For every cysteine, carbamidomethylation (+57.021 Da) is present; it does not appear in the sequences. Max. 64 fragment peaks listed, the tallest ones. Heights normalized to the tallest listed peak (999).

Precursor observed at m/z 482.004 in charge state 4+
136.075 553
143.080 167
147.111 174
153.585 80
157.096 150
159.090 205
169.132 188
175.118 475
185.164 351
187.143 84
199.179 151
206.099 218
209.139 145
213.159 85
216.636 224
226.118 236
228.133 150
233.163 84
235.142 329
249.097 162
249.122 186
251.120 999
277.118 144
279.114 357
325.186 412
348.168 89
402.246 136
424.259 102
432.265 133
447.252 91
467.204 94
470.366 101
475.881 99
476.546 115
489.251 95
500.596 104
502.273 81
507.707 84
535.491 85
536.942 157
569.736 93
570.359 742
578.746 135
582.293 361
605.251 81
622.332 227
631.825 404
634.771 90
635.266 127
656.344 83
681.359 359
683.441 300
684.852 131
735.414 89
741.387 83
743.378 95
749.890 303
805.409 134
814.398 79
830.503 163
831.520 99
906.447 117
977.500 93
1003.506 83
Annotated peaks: 175.118 y1 | 432.265 y3 | 216.636 y3^2 | 226.118 y5^3 | 977.500 y8 | 489.251 y8^2 | 582.293 y9^2 | 631.825 y10^2 | 681.359 y11^2 | 749.890 y12^2 | 143.080 b2 | 805.409 y13-NH3^2 | 228.133 int AGV | 159.090 immonium W
Leading candidate: AAGVQHVVWSTLEDTRR
Conf.: almost certain
Close rivals: none
Mods: none; Monoisotopic mass: 1923.9915 Da; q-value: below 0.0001; From protein: NmrA-like family domain-containing protein 1 (NMRAL, A0A0K2GHQ7); Neutral mass: 1923.987 Da

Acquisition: This one is from Nitrospira moscoviensis. Sample details: run type: fraction series; strain: M-1; genome: NZ_CP011801.1; material: cells; medium: NOB mineral salts medium with nitrite; setting: membrane bioreactor, steady state; extract: soluble protein fraction, high pH reversed-phase fractionated; fraction: high pH fraction 6. Cleaved with trypsin. Data acquired on Q Exactive.